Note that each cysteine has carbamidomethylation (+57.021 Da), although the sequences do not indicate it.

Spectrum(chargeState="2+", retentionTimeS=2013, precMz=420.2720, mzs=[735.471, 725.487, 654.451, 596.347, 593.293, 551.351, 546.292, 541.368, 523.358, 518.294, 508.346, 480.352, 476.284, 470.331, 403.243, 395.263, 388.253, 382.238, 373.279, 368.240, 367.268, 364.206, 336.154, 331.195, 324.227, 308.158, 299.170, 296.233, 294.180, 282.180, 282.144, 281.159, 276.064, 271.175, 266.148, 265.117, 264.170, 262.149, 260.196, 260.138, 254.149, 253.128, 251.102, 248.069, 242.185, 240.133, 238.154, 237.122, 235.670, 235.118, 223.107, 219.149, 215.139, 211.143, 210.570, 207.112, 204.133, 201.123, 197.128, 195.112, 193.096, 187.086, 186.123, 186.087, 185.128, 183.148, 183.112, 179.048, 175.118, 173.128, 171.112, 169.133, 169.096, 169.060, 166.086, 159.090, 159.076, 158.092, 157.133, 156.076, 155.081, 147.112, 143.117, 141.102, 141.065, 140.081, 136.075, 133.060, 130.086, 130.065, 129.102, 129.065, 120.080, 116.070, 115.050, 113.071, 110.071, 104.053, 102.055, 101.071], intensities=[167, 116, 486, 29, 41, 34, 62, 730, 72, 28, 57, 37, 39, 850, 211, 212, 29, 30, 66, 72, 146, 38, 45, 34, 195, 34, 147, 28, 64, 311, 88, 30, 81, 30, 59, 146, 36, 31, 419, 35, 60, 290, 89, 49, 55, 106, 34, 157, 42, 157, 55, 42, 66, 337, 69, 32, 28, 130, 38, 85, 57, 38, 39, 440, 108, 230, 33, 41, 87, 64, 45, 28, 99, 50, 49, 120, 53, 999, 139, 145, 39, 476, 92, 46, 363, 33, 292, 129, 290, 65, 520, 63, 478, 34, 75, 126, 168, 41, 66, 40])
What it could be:
1. NALAPIIK (99%)
Elemental formula: C39H70N10O10; Precursor mass error: +2.2 ppm; Intensity explained: 48%; From protein: Intraflagellar transport protein 81 homolog (LOC116286380, A0A6P8GWX2); Neutral mass: 838.529 Da; Residues whose order the peaks leave open: none
Peak annotations: 129.10 is y1-H2O, 130.09 is y1-NH3, 147.11 is y1, 158.09 is a2, 169.06 is b2-NH3, 186.09 is b2, 235.67 is y4(2+), 242.19 is y2-H2O, 260.20 is y2, 271.18 is a3, 281.16 is b3-H2O, 282.14 is b3-NH3, 282.18 is int(LAP), 299.17 is b3, 324.23 is int(PII), 373.28 is y3, 395.26 is int(LAPI), 470.33 is y4, 541.37 is y5, 654.45 is y6, 725.49 is y7

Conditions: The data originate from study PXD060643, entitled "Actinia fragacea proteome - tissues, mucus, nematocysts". The sample material stems from Actinia fragacea. The proteins had been digested by trypsin. The mass spectrometer was Q Exactive HF.